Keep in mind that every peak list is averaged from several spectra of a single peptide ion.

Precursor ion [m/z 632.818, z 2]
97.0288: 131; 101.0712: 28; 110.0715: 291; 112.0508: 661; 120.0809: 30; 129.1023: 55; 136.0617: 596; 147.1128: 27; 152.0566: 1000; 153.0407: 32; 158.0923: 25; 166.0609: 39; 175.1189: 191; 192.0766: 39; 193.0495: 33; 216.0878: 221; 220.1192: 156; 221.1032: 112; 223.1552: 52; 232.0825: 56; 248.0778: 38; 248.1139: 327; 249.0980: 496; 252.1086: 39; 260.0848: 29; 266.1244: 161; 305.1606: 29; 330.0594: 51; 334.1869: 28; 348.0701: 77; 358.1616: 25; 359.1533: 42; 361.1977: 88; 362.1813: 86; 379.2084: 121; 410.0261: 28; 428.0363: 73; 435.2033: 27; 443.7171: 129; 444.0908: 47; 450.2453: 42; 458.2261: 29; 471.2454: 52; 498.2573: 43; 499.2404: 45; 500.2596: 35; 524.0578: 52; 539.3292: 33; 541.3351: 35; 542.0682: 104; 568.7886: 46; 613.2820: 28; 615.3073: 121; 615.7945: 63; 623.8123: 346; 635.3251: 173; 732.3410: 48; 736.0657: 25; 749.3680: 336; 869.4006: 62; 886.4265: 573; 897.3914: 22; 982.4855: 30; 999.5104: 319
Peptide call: QHIHNGQGAFR
Confidence: 0.99
Mods: none
Molecular formula: C54H81N21O15
Theoretical neutral mass: 1263.6221 Da
Intensity explained: 50%
Backbone bonds with an ion: 7 of 10
Source protein: 2-oxoglutarate dehydrogenase E1 component (sucA, P0AFG3)
Protein's organism: Escherichia coli
Order not fixed by the main ion series: G6-Q7, G8-F10
Labelled peaks:
  101.0712 a(1)
  110.0715 immonium H
  120.0809 immonium F
  158.0923 y(1)-NH3
  175.1189 y(1)
  248.1139 b(2)-H2O
  249.0980 b(2)-NH3
  252.1086 int. HN
  266.1244 b(2)
  305.1606 y(2)-NH3
  361.1977 b(3)-H2O
  362.1813 b(3)-NH3
  379.2084 b(3)
  435.2033 y(8)-NH3^2+
  443.7171 y(8)^2+
  450.2453 y(4)
  498.2573 b(4)-H2O
  499.2404 b(4)-NH3
  500.2596 y(9)^2+
  568.7886 y(10)^2+
  613.2820 b(5)-NH3
  623.8123 precursor-H2O^2+
  635.3251 y(6)
  732.3410 y(7)-NH3
  749.3680 y(7)
  869.4006 y(8)-NH3
  886.4265 y(8)
  982.4855 y(9)-NH3
  999.5104 y(9)

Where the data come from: Origin (species): Escherichia coli. Fragmentation technique: HCD.